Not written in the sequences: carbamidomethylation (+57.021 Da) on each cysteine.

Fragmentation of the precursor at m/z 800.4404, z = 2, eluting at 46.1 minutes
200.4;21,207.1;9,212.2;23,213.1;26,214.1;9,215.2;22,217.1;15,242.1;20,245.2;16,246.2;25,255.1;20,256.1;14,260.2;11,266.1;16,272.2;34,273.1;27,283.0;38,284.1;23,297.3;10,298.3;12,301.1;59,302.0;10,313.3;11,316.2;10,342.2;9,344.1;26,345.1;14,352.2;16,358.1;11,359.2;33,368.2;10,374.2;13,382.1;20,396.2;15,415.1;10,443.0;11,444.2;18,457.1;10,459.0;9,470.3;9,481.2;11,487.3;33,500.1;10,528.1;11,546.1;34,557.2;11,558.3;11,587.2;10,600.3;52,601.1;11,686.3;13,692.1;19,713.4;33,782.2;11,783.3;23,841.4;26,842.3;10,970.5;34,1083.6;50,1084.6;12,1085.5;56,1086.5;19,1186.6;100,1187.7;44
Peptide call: AQTLTDEQILQLAR - near certain, 99%
PTMs: none
Calculated monoisotopic mass: 1598.8628 Da
Error: +2.2 ppm
Bond coverage: 10 of 13
Source protein: Rifampicin phosphotransferase (rph, O34309)
Location: 267-280
Species: Bacillus subtilis
Precursor neutral mass: 1598.866 Da
Order taken from the database: A1-T3, A13-R14
Annotation: 246.2 y2 | 283.0 b3-H2O | 301.1 b3 | 342.2 y3-NH3 | 359.2 y3 | 396.2 b4-H2O | 487.3 y4 | 600.3 y5 | 601.1 y5 M+1 | 713.4 y6 | 841.4 y7 | 842.3 y7 M+1 | 970.5 y8 | 1085.5 y9 | 1086.5 y9 M+1 | 1186.6 y10 | 1187.7 y10 M+1

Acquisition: The origin of the sample is Bacillus subtilis subsp. subtilis NCIB 3610 = ATCC 6051 = DSM 10. Sample details: strain: NCIB 3610; material: pellicle biofilm cells; time: 32 h. Enzymatic digestion was performed using trypsin. Peptide fragmentation: HCD. Fragment m/z values are accurate only to about 0.5.